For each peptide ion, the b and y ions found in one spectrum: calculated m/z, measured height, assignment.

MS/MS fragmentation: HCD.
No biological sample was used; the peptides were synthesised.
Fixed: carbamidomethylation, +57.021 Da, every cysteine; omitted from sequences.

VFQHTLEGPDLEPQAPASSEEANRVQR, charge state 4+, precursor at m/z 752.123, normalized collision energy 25
[175.119,8] = y1
[247.144,10] = b2
[375.203,4] = b3
[436.738,5] = y7++
[448.560,20] = y12+++
[456.732,3] = b8++
[501.260,3] = y8++
[505.259,8] = b9++
[547.276,635] = y15+++
[562.772,142] = b10++
[588.292,8] = y10++
[590.291,5] = y16+++
[613.309,21] = b5
[619.314,79] = b11++
[623.810,10] = y11++
[666.328,4] = y18+++
[672.337,240] = y12++
[683.836,74] = b12++
[698.679,6] = y19+++
[707.855,119] = y13++
[717.686,9] = y20+++
[726.393,37] = b6
[732.362,4] = b13++
[771.885,52] = y14++
[796.391,4] = b14++
[820.411,999] = y15++
[831.910,10] = b15++
[855.436,85] = b7
[872.470,3] = y7
[884.932,58] = y16++
[912.457,39] = b8
[941.474,10] = y17++
[998.988,4] = y18++
[1124.537,59] = b10
[1237.621,22] = b11
[1366.664,96] = b12

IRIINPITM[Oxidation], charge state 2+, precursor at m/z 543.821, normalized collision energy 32
[166.053,446] = y1
[248.684,2] = b4++
[267.101,999] = y2
[270.192,30] = b2
[305.705,101] = b5++
[354.232,94] = b6++
[380.185,8] = y3
[383.277,21] = b3
[410.774,5] = b7++
[461.298,76] = b8++
[477.238,138] = y4
[496.361,106] = b4
[591.281,17] = y5
[610.404,967] = b5
[707.456,59] = b6
[820.540,506] = b7
[921.588,102] = b8
[973.550,2] = y8

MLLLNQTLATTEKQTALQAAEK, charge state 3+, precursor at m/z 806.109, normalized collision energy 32
[147.113,138] = y1
[245.132,999] = b2
[276.155,97] = y2
[347.193,123] = y3
[358.216,372] = b3
[418.230,183] = y4
[544.309,35] = y10++
[546.288,124] = y5
[659.372,160] = y6
[709.878,77] = y13++
[730.409,119] = y7
[745.396,138] = y14++
[801.938,97] = y15++
[831.457,164] = y8
[843.958,31] = b15++
[852.462,185] = y16++
[916.492,121] = y17++
[959.516,138] = y9
[973.513,302] = y18++
[1030.055,217] = y19++
[1086.597,153] = y20++
[1087.611,175] = y10
[1216.653,99] = y11
[1317.701,148] = y12
[1418.749,177] = y13
[1489.786,182] = y14
[1602.870,68] = y15

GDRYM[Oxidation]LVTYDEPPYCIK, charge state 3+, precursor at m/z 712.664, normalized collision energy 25
[147.113,57] = y1
[260.197,14] = y2
[340.675,52] = y5++
[376.673,63] = b6++
[389.202,701] = y6++
[420.228,23] = y3
[426.208,82] = b7++
[453.723,17] = y7++
[476.731,83] = b8++
[558.263,55] = b9++
[592.768,30] = y9++
[615.777,100] = b10++
[639.255,35] = b5
[680.344,278] = y5
[752.340,201] = b6
[777.396,999] = y6
[851.408,374] = b7
[906.439,169] = y7
[952.456,246] = b8
[1021.466,286] = y8
[1115.519,87] = b9
[1184.529,106] = y9
[1230.546,69] = b10
[1285.577,175] = y10
[1359.589,161] = b11

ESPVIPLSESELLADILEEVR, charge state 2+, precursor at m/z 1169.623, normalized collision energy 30
[175.119,140] = y1
[217.082,90] = b2
[274.187,186] = y2
[314.135,175] = b3
[403.230,114] = y3
[413.203,939] = b4
[526.287,341] = b5
[532.273,104] = y4
[645.357,160] = y5
[758.441,516] = y6
[873.468,259] = y7
[906.983,218] = y16++
[944.505,459] = y8
[963.525,98] = y17++
[1057.589,305] = y9
[1170.673,281] = y10
[1299.715,111] = y11
[1386.747,251] = y12
[1515.790,110] = y13
[1602.822,171] = y14
[1715.906,55] = y15
[1812.959,999] = y16
[1926.043,45] = y17